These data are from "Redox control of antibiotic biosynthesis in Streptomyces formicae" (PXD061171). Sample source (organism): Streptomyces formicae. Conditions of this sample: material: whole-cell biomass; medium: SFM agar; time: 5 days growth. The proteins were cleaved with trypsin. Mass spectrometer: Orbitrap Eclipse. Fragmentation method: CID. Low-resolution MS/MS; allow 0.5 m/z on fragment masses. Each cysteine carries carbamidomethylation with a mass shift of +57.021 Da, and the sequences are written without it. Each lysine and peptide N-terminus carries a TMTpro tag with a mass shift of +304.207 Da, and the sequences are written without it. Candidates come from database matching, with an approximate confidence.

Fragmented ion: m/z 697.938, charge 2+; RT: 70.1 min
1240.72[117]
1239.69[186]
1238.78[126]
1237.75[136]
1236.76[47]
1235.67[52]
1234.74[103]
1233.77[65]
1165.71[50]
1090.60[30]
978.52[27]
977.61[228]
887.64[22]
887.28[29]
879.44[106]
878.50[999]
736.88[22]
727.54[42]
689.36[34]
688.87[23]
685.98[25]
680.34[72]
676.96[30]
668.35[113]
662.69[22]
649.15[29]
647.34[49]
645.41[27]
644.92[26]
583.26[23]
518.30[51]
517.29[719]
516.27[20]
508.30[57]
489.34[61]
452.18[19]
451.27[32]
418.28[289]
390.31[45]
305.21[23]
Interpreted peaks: a(1) (390.31) | b(1) (418.28) | y(1) (451.27) | y(2) (508.30) | b(2) (517.29) | b(2) iso1 (518.30) | y(3) (668.35) | b(4) (727.54) | y(5) (878.50) | y(5) iso1 (879.44) | b(5) (887.64) | y(6) (977.61) | y(6) iso1 (978.52)
Candidates, best first:
- LVPLCGK (prob. 99%)
Mods: only the fixed ones
Chemical formula: C51[13C]14H113N11[15N]4O15S
Monoisotopic mass: 1393.8612 Da
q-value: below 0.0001
Protein: Serine/threonine protein phosphatase PstP (KY5_4101c, A0A291QBN8)
Residues: 511-517
Taxon: Streptomyces formicae
Precursor neutral mass: 1393.861 Da
Order taken from the database: P3-L4